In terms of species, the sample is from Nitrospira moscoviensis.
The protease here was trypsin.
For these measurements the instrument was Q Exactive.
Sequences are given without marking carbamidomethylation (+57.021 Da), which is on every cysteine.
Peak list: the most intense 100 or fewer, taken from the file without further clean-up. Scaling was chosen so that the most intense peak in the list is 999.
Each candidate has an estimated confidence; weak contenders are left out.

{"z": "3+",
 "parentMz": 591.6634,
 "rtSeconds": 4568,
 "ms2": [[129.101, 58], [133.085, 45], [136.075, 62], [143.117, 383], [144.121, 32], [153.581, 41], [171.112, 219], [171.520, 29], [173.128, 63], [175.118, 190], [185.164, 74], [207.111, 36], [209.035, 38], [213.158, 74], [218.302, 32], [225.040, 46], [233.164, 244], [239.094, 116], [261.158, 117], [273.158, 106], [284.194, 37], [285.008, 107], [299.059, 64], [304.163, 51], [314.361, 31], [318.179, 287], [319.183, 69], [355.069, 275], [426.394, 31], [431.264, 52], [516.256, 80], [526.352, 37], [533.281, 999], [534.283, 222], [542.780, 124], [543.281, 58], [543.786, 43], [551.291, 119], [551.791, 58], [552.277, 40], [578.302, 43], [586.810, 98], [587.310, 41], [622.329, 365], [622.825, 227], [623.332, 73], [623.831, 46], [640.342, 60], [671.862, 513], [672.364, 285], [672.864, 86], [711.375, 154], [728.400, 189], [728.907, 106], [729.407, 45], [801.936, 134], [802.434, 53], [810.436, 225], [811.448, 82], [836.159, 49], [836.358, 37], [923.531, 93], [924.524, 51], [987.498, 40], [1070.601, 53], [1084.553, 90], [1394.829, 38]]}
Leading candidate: GIFLVAAPSLRDPNFR
Estimated confidence: 99%
Other possibilities: none
Calculated monoisotopic mass: 1771.9733 Da | Mass error: -2.8 ppm | Bonds covered: 8 of 15 | Protein: UPF0301 protein NITMOv2_3594 (NITMOv2_3594, A0A0K2GGC1) | Measured neutral mass: 1771.968 Da | Order not fixed by the main ion series: G1-I2, P8-D12, P13-F15
Labelled peaks: 143.117 = a2; 144.121 = a2 M+1; 171.112 = b2; 175.118 = y1; 185.164 = LV-CO internal; 213.158 = LV internal; 233.164 = IF-CO internal; 261.158 = IF internal; 284.194 = LVA internal; 318.179 = b3; 319.183 = b3 M+1; 431.264 = b4; 516.256 = y4-NH3; 533.281 = y4; 534.283 = y4 M+1; 542.780 = y9-NH3++; 543.281 = y9-NH3++ M+1; 543.786 = y9-NH3++ M+2; 551.291 = y9++; 551.791 = y9++ M+1; 586.810 = y10++; 587.310 = y10++ M+1; 622.329 = y11++; 622.825 = y11++ M+1; 623.332 = y11++ M+2; 623.831 = y11++ M+3; 671.862 = y12++; 672.364 = y12++ M+1; 672.864 = y12++ M+2; 728.400 = y13++; 728.907 = y13++ M+1; 729.407 = y13++ M+2; 801.936 = y14++; 802.434 = y14++ M+1; 987.498 = y8-NH3; 1084.553 = y9-NH3